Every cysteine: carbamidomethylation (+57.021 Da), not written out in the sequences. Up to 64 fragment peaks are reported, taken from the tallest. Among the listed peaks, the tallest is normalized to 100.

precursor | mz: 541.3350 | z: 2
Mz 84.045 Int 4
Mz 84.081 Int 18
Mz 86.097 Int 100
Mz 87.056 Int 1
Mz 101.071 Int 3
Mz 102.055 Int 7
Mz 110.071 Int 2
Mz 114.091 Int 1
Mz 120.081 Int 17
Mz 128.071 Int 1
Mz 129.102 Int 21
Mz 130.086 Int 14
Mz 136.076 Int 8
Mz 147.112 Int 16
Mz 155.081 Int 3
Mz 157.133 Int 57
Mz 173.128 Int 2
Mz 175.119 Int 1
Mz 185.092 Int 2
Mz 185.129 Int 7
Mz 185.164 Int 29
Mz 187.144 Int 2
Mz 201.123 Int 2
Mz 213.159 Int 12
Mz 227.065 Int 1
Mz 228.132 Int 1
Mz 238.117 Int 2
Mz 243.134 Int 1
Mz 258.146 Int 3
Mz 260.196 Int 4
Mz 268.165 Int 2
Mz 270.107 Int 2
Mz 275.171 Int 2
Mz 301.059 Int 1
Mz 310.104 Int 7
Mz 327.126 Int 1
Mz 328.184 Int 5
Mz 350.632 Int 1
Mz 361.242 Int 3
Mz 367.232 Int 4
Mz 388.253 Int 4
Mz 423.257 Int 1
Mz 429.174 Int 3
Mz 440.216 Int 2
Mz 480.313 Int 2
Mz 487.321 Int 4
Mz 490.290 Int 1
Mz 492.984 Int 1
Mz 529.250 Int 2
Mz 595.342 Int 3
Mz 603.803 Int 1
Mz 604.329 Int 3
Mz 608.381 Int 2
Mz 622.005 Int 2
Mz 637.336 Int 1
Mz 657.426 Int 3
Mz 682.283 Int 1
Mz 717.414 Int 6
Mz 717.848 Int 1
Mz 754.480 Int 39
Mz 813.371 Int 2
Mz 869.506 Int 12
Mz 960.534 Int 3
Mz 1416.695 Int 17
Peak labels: y1 at 147.112, y2 at 275.171, y3 at 388.253, y4 at 487.321, y6 at 657.426, y7 at 754.480, y8 at 869.506, b2 at 213.159, b3 at 328.184, b6 at 595.342, y1-H2O at 129.102, y1-NH3 at 130.086, y2-NH3 at 258.146, a2 at 185.164, PG internal at 155.081, PGI internal at 268.165, DPG internal at 270.107, PGIV internal at 367.232, PGIVL internal at 480.313, imm(Q-NH3) at 84.045, imm(K-NH3) at 84.081, imm(L/I) at 86.097, imm(Q) at 101.071
Putative peptide: VLDPGIVLQK
Estimated confidence: confident, 99%
Elemental formula: C50H88N12O14 | Theoretical neutral mass: 1080.6543 Da | Matched intensity: 62% | Bond coverage: 7 of 9 | Order not shown by the fragments: V1-L2, G5-I6

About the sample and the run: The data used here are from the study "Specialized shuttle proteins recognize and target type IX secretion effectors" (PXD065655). The biological material was derived from Flavobacterium johnsoniae. Sample details: strain: CJ1827 (streptomycin-resistant derivative of ATCC 17061); material: cell lysate; medium: Casitone Yeast Extract (CYE); extract: anti-GFP co-immunoprecipitation after DSSO cross-linking. Proteins were subjected to digestion with trypsin. The instrument in this experiment was Q Exactive Plus. The peak lists were processed by MaxQuant, which moves fragments of known charge to their 1+ m/z.